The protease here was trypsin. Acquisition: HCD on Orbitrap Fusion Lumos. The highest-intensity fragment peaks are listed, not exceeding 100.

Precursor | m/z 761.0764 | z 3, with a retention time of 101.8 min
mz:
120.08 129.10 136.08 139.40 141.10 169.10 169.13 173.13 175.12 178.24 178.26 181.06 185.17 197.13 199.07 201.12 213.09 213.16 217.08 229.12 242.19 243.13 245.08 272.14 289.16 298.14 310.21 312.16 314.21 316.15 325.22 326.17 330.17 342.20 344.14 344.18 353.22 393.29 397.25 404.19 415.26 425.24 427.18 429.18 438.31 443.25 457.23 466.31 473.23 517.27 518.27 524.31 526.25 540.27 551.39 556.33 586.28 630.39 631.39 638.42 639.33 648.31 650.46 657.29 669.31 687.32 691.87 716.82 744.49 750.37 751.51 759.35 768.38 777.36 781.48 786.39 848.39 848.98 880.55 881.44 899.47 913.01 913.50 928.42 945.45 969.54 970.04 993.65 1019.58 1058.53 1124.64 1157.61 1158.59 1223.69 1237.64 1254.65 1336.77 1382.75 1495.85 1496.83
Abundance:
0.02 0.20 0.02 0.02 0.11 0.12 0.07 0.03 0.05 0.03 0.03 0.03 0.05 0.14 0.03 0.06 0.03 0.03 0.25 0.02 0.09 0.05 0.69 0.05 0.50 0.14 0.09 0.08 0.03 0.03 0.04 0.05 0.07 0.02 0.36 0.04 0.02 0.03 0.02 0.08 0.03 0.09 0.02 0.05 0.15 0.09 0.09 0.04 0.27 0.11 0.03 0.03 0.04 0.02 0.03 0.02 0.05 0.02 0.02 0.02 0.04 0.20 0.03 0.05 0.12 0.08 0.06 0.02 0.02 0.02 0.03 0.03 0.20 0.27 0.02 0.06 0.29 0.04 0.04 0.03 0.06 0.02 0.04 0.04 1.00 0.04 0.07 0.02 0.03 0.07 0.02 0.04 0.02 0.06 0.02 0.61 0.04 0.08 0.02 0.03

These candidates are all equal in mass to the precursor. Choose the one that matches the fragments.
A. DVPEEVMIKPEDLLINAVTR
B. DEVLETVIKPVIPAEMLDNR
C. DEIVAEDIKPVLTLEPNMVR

Select B (DEVLETVIKPVIPAEMLDNR). Ion matches (b and y): 3 for A, 27 for B and 4 for C.

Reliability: 99%
Peak annotations: int. PA-CO = 141.10 | int. PA = 169.10 | int. PV-CO = 169.13 | int. TV-CO = 173.13 | y1 = 175.12 | int. VL-CO = 185.17 | int. PV = 197.13 | int. TV = 201.12 | int. VL = 213.16 | a2 = 217.08 | int. EV = 229.12 | int. IK = 242.19 | int. LE = 243.13 | b2 = 245.08 | y2-NH3 = 272.14 | y2 = 289.16 | int. PAE = 298.14 | int. PVI = 310.21 | int. ETV-H2O = 312.16 | int. TVI = 314.21 | a3 = 316.15 | int. KPV = 325.22 | int. LET-H2O = 326.17 | int. ETV = 330.17 | int. EVL = 342.20 | b3 = 344.14 | int. LET = 344.18 | y3 = 404.19 | int. PAEM = 429.18 | int. VIKP = 438.31 | int. VLET = 443.25 | b4 = 457.23 | y8²⁺ = 473.23 | y4 = 517.27 | b5 = 586.28 | y5 = 648.31 | int. PAEMLD = 657.29 | b6-H2O = 669.31 | b6 = 687.32 | y12²⁺ = 691.87 | y6-H2O = 759.35 | b7-H2O = 768.38 | y6 = 777.36 | b7 = 786.39 | y7 = 848.39 | b8 = 899.47 | y16²⁺ = 913.01 | y16²⁺ iso1 = 913.50 | y8-NH3 = 928.42 | y8 = 945.45 | y17²⁺ = 969.54 | y17²⁺ iso1 = 970.04 | y9 = 1058.53 | b10 = 1124.64 | y10 = 1157.61 | b11 = 1223.69 | y11-NH3 = 1237.64 | y11 = 1254.65 | b12 = 1336.77 | y12 = 1382.75 | y13 = 1495.85